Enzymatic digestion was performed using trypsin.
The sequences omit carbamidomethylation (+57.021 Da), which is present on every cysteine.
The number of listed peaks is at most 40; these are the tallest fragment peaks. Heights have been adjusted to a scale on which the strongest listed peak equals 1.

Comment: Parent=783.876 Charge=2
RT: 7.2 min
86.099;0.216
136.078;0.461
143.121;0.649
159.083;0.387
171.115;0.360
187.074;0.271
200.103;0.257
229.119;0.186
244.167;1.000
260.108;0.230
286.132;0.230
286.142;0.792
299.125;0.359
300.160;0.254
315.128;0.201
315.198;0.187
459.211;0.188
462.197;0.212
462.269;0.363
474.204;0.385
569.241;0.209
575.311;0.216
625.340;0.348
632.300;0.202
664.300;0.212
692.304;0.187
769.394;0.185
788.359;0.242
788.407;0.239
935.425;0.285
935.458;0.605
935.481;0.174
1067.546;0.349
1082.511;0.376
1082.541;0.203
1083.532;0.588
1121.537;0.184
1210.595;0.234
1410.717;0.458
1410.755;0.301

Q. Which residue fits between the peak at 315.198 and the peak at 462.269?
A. Here the gap is 147.071, a match for phenylalanine (F) with its residue mass of 147.068.

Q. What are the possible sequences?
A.
* GLDAQFFYYFAPK (confidence 99%)

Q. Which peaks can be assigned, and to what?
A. 244.167: y2 +PK, 315.198: y3 +A, 462.269: y4 +F, 625.340: y5 +Y, 788.407: y6 +Y, 935.458: y7 +F, 1082.541: y8 +F, 1210.595: y9 +Q, 171.115: b2 +GL, 286.142: b3 +D, 632.300: b6 +AQF, 143.121: a2, 187.074: internal DA, 200.103: internal AQ, 229.119: internal LD, 462.197: internal DAQF, 474.204: internal FYY, 86.099: imm(L/I), 136.078: imm(Y)

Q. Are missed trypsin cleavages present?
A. It has none.

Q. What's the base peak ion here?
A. The ion y2 gives the peak at m/z 244.167; it corresponds to the last 2 residues (PK), charge 1+.

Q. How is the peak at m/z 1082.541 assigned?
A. m/z: 1082.541 | Ion: y8 | Description: the last 8 residues (FFYYFAPK), charge 1+

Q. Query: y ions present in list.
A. y2, y3, y4, y5, y6, y7, y8 and y9.